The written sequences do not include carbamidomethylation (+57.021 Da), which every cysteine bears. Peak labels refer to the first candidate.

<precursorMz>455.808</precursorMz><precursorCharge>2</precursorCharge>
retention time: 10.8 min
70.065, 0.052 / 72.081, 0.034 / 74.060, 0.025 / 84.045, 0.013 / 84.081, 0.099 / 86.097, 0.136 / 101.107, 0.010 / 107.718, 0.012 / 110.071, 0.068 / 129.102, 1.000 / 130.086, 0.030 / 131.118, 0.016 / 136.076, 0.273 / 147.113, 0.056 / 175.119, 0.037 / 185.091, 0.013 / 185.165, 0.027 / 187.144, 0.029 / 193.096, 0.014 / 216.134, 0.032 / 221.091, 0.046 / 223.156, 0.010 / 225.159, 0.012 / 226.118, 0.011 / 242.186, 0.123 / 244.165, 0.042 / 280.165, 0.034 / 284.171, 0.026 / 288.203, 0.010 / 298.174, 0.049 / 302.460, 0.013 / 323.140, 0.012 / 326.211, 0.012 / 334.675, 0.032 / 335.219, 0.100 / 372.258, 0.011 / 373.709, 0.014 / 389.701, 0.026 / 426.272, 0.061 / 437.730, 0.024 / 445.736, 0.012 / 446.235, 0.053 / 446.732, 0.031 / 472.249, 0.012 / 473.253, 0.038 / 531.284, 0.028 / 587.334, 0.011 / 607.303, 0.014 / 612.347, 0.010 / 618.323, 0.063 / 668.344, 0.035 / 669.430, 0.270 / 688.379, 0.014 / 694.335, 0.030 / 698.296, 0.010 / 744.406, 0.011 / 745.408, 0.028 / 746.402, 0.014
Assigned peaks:
| m/z | ion |
|---|---|
| 147.113 | y1 +K |
| 244.165 | y2 +P |
| 372.258 | y3 +K |
| 669.430 | y6 +PSI |
| 335.219 | y6++ |
| 242.186 | b2 +LK |
| 426.272 | b4 +PS |
| 129.102 | y1-H2O |
| 130.086 | y1-NH3 |
| 326.211 | y6-H2O++ |
| 225.159 | b2-NH3 |
| 280.165 | int. PSI-H2O |
| 298.174 | int. PSI |
| 70.065 | P immonium |
| 84.081 | K-NH3 immonium |
| 86.097 | L/I immonium |
| 101.107 | K immonium |
Sequence: LKPSIKPK
Confidence: almost certain, 98%
Explained intensity: 63%; Backbone bonds with an ion: 5 of 7; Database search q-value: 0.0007; Residues the ladder does not order: L1-K2, P3-S4

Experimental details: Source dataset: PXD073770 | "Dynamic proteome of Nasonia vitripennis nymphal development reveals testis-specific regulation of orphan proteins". Sample origin: Nasonia vitripennis. Proteolysis: trypsin. Spectrometer: Q Exactive HF.